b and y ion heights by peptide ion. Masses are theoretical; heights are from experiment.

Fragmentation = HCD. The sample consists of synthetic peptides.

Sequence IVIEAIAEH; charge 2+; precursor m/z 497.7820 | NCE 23
1. 156.0768:5.0 "y1"
2. 213.1598:52.0 "b2"
3. 285.1194:2.0 "y2"
4. 326.2438:6.0 "b3"
5. 356.1565:7.0 "y3"
6. 391.7058:24.0 "y7^2+"
7. 441.2400:2.0 "y8^2+"
8. 455.2864:4.0 "b4"
9. 469.2405:6.0 "y4"
10. 526.3235:4.0 "b5"
11. 540.2776:18.0 "y5"
12. 639.4076:1.0 "b6"
13. 669.3203:28.0 "y6"
14. 782.4043:100.0 "y7"
15. 881.4727:9.0 "y8"

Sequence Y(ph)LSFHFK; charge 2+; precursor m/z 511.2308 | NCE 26
1. 147.1128:8.0 "y1"
2. 294.1812:17.0 "y2"
3. 333.1739:5.0 "y5^2+"
4. 357.1210:16.0 "b2"
5. 389.7159:7.0 "y6^2+"
6. 431.2401:13.0 "y3"
7. 444.1530:6.0 "b3"
8. 578.3085:14.0 "y4"
9. 665.3406:100.0 "y5"
10. 728.2803:10.0 "b5"
11. 778.4246:10.0 "y6"
12. 875.3488:5.0 "b6"

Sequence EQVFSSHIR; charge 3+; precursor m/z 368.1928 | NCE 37
1. 175.1190:50.0 "y1"
2. 213.1346:34.0 "y3^2+"
3. 256.6506:22.0 "y4^2+"
4. 258.1085:3.0 "b2"
5. 288.2030:41.0 "y2"
6. 300.1666:15.0 "y5^2+"
7. 373.7008:5.0 "y6^2+"
8. 425.2619:28.0 "y3"
9. 512.2939:47.0 "y4"
10. 599.3260:100.0 "y5"
11. 746.3944:28.0 "y6"

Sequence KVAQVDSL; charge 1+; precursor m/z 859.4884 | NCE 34
1. 132.1019:4.0 "y1"
2. 219.1339:37.0 "y2"
3. 228.1707:21.0 "b2"
4. 299.2078:24.0 "b3"
5. 334.1609:11.0 "y3"
6. 427.2664:42.0 "b4"
7. 433.2293:22.0 "y4"
8. 526.3348:77.0 "b5"
9. 561.2878:23.0 "y5"
10. 632.3250:20.0 "y6"
11. 641.3617:100.0 "b6"
12. 728.3937:28.0 "b7"

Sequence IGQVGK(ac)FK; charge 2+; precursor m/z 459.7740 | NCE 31
1. 147.1128:10.0 "y1"
2. 171.1128:14.0 "b2"
3. 294.1812:22.0 "y2"
4. 299.1714:24.0 "b3"
5. 374.7213:1.0 "y6^2+"
6. 464.2867:8.0 "y3"
7. 521.3082:62.0 "y4"
8. 620.3766:53.0 "y5"
9. 748.4352:10.0 "y6"
10. 805.4567:100.0 "y7"

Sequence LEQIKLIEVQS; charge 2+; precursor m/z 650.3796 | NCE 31
1. 106.0499:10.0 "y1"
2. 234.1084:78.0 "y2"
3. 243.1339:66.0 "b2"
4. 333.1768:12.0 "y3"
5. 363.2314:3.0 "b6^2+"
6. 371.1925:82.0 "b3"
7. 462.2195:7.0 "y4"
8. 484.2766:40.0 "b4"
9. 533.8290:6.0 "b9^2+"
10. 575.3035:2.0 "y5"
11. 612.3715:12.0 "b5"
12. 725.4556:61.0 "b6"
13. 816.4825:14.0 "y7"
14. 838.5397:41.0 "b7"
15. 929.5666:9.0 "y8"
16. 967.5823:100.0 "b8"
17. 1057.6252:14.0 "y9"
18. 1066.6506:55.0 "b9"

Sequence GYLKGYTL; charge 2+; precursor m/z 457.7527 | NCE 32
1. 132.1019:100.0 "y1"
2. 221.0921:49.0 "b2"
3. 233.1496:42.0 "y2"
4. 334.1761:13.0 "b3"
5. 396.2129:2.0 "y3"
6. 453.2344:2.0 "y4"
7. 462.2711:17.0 "b4"
8. 519.2925:13.0 "b5"
9. 581.3293:52.0 "y5"
10. 682.3559:28.0 "b6"
11. 694.4134:57.0 "y6"
12. 783.4036:15.0 "b7"